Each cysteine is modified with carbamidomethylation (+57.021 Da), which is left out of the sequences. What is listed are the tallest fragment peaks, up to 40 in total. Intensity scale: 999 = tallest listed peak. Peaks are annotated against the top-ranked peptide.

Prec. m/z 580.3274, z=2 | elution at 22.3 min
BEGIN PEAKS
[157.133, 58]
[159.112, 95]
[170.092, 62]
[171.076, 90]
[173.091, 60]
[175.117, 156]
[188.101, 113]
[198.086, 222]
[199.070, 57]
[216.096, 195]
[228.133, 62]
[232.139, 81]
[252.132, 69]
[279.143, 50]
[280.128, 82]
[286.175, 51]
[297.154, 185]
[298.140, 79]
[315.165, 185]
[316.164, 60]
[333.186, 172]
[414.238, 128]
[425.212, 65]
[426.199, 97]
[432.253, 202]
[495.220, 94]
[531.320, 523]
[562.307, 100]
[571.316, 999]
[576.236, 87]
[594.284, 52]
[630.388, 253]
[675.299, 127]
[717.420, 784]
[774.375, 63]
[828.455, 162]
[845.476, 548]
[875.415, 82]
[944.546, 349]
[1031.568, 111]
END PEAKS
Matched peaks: 175.117 y1, 188.101 a2, 198.086 b2-H2O, 199.070 b2-NH3, 216.096 b2, 228.133 internal VQ, 286.175 internal SVV, 297.154 b3-H2O, 298.140 b3-NH3, 315.165 b3, 333.186 y3, 414.238 y8-H2O²⁺, 425.212 b4-H2O, 426.199 b4-NH3, 432.253 y4, 531.320 y5, 571.316 parent-H2O²⁺, 630.388 y6, 717.420 y7, 828.455 y8-NH3, 845.476 y8, 944.546 y9, 1031.568 y10
Plausible peptides: {"QSVQSVVVSAR": "99%"}
Formula: C48H86N16O17 | Calculated mass: 1158.6357 Da | Backbone bonds with an ion: 9 of 10 | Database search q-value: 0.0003 | Order taken from the database: S9-A10

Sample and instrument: The protease here was trypsin. The measurements used Orbitrap Exploris 480 as the mass spectrometer and HCD for fragmentation.